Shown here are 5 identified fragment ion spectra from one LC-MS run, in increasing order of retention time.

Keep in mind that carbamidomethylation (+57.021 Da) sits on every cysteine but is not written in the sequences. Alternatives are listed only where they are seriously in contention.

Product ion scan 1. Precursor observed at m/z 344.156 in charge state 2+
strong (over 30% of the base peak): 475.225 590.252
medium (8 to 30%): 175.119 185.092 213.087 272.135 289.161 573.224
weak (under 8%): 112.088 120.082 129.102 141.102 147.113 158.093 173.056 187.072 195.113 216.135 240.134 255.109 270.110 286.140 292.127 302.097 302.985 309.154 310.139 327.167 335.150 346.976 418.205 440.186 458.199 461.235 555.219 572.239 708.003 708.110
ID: PDGENR, near certain
Monoisotopic mass: 686.2984 Da; Precursor neutral mass: 686.297 Da; Order not shown by the fragments: none
Fragment assignments: 175.119 [y1+], 289.161 [y2+], 418.205 [y3+], 475.225 [y4+], 590.252 [y5+], 213.087 [b2+], 270.110 [b3+], 158.093 [y1-NH3+], 272.135 [y2-NH3+], 458.199 [y4-NH3+], 572.239 [y5-H2O+], 573.224 [y5-NH3+], 185.092 [a2+], 335.150 [precursor-H2O++], 173.056 [int. DG], 187.072 [int. GE], 302.097 [int. DGE], 112.088 [imm(R-NH3)]

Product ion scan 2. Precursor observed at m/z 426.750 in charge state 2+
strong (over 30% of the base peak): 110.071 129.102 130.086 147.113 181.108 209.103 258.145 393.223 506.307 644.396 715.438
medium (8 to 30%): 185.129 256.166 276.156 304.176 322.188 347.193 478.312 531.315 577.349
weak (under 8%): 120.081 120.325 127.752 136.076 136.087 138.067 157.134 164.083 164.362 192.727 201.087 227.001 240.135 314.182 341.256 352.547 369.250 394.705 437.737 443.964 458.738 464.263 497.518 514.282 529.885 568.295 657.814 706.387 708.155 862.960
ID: HALAIAEK, near certain
Monoisotopic mass: 851.4865 Da; Precursor neutral mass: 851.485 Da; Order not shown by the fragments: none
Fragment assignments: 147.113 [y1+], 276.156 [y2+], 347.193 [y3+], 531.315 [y5+], 644.396 [y6+], 715.438 [y7+], 209.103 [b2+], 322.188 [b3+], 393.223 [b4+], 506.307 [b5+], 577.349 [b6+], 706.387 [b7+], 129.102 [y1-H2O+], 130.086 [y1-NH3+], 258.145 [y2-H2O+], 514.282 [y5-NH3+], 304.176 [b3-H2O+], 181.108 [a2+], 478.312 [a5+], 157.134 [int. AL-CO], 185.129 [int. AL], 201.087 [int. AE], 256.166 [int. ALA], 369.250 [int. ALAI], 110.071 [imm(H)]

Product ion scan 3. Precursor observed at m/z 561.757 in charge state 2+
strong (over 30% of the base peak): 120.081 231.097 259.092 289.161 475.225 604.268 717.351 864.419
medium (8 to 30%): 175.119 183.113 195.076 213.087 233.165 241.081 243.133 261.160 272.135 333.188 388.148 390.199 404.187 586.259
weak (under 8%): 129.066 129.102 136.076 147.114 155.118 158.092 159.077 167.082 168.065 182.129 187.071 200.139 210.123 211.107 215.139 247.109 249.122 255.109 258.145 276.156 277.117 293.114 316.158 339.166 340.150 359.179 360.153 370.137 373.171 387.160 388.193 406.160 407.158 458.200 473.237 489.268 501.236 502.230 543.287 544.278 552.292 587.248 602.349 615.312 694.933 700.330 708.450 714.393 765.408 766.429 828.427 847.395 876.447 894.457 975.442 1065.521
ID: Q[Deamidated]EFLEADNR, near certain
Monoisotopic mass: 1121.4989 Da; Precursor neutral mass: 1121.499 Da; Order not shown by the fragments: Q1-E2
Fragment assignments: 175.119 [y1+], 289.161 [y2+], 404.187 [y3+], 475.225 [y4+], 604.268 [y5+], 717.351 [y6+], 359.179 [y6++], 864.419 [y7+], 259.092 [b2+], 406.160 [b3+], 158.092 [y1-NH3+], 272.135 [y2-NH3+], 387.160 [y3-NH3+], 458.200 [y4-NH3+], 586.259 [y5-H2O+], 700.330 [y6-NH3+], 847.395 [y7-NH3+], 241.081 [b2-H2O+], 388.148 [b3-H2O+], 501.236 [b4-H2O+], 231.097 [a2+], 159.077 [int. AD-CO], 187.071 [int. AD], 215.139 [int. LE-CO], 233.165 [int. FL-CO], 243.133 [int. LE], 249.122 [int. EF-CO], 261.160 [int. FL], 277.117 [int. EF], 390.199 [int. EFL], 120.081 [imm(F)]

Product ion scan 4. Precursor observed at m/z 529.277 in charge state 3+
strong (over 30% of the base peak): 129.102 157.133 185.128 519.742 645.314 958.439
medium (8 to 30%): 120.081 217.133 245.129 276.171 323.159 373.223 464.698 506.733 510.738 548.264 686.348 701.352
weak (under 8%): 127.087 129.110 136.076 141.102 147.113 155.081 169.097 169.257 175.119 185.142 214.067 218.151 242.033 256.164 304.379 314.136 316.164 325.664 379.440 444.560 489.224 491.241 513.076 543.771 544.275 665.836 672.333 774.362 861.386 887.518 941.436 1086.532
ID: ALAPFKPSEPGANMR, near certain
Monoisotopic mass: 1584.8082 Da; Precursor neutral mass: 1584.809 Da; Order not shown by the fragments: A1-L2, P4-F5, A12-M14
Fragment assignments: 175.119 [y1+], 491.241 [y4+], 548.264 [y5+], 645.314 [y6+], 323.159 [y6++], 774.362 [y7+], 861.386 [y8+], 958.439 [y9+], 1086.532 [y10+], 543.771 [y10++], 665.836 [y12++], 701.352 [y13++], 185.128 [b2+], 256.164 [b3+], 157.133 [a2+], 127.087 [int. PG-CO], 141.102 [int. AP-CO], 155.081 [int. PG], 169.097 [int. AP], 217.133 [int. PF-CO], 245.129 [int. PF], 276.171 [int. FK], 314.136 [int. PSE], 316.164 [int. APF], 373.223 [int. PFK], 686.348 [int. PFKPSE], 120.081 [imm(F)], 544.275 [y10++ isotope]

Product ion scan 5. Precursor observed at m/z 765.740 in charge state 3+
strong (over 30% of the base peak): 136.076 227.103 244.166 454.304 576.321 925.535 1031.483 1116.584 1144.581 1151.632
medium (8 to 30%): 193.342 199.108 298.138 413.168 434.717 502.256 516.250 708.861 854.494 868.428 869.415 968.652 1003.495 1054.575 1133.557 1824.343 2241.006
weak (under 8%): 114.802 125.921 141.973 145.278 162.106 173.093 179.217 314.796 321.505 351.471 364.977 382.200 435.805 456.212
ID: TAEQRPNAYIPEADATLPLPK, very likely
Monoisotopic mass: 2294.1907 Da; Precursor neutral mass: 2294.198 Da; Order not shown by the fragments: T1-A2, E3-A8, D14-L17, P18-L19, P20-K21
Fragment assignments: 244.166 [y2+], 454.304 [y4+], 854.494 [y8+], 925.535 [y9+], 1054.575 [y10+], 1151.632 [y11+], 576.321 [y11++], 173.093 [b2+], 868.428 [b8+], 434.717 [b8++], 1031.483 [b9+], 516.250 [b9++], 1144.581 [b10+], 413.168 [b4-NH3+], 1003.495 [a9+], 1116.584 [a10+], 199.108 [int. PE-CO], 227.103 [int. PE], 298.138 [int. PEA], 136.076 [imm(Y)]

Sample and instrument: Sample organism: Homo sapiens. Fragmentation was carried out by HCD.